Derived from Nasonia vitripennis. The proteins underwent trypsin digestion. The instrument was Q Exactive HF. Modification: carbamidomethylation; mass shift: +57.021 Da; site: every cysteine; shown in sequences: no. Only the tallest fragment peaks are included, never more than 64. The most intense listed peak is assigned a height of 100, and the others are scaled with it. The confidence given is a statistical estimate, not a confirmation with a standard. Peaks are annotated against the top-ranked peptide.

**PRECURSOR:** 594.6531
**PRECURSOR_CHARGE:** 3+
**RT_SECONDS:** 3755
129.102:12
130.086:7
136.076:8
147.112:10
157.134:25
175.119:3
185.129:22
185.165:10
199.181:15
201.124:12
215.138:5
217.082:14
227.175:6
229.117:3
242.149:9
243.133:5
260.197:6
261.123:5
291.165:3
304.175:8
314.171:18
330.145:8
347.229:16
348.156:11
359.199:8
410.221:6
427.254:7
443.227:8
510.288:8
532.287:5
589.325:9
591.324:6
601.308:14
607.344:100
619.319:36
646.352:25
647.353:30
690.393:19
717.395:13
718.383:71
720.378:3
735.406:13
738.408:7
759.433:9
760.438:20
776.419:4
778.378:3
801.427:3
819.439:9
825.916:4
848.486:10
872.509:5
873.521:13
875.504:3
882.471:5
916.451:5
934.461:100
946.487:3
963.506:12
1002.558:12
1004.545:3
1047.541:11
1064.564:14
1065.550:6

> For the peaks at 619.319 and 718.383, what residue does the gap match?
Here the gap is 99.064, a match for valine (V) with its residue mass of 99.068.

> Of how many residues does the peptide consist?
A total of 15 residues.

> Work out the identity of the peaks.
147.112  y1 +K
260.197  y2 +I
347.229  y3 +S
510.288  y4 +Y
607.344  y5 +P
304.175  y5^2
735.406  y6 +Q
848.486  y7 +I
963.506  y8 +D
1064.564  y9 +T
532.287  b4
619.319  b5 +S
718.383  b6 +V
819.439  b7 +T
410.221  b7^2
934.461  b8 +D
1047.541  b9 +I
129.102  y1-H2O
130.086  y1-NH3
589.325  y5-H2O
717.395  y6-H2O
359.199  y6-H2O^2
946.487  y8-NH3
601.308  b5-H2O
801.427  b7-H2O
916.451  b8-H2O
591.324  a5
690.393  a6
201.124  internal VT
217.082  internal TD
229.117  internal DI
242.149  internal IQ
261.123  internal PY
330.145  internal PYS-H2O
348.156  internal PYS
136.076  Imm-Y

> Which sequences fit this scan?
VREFSVTDIQPYSIK (confidence 0.99)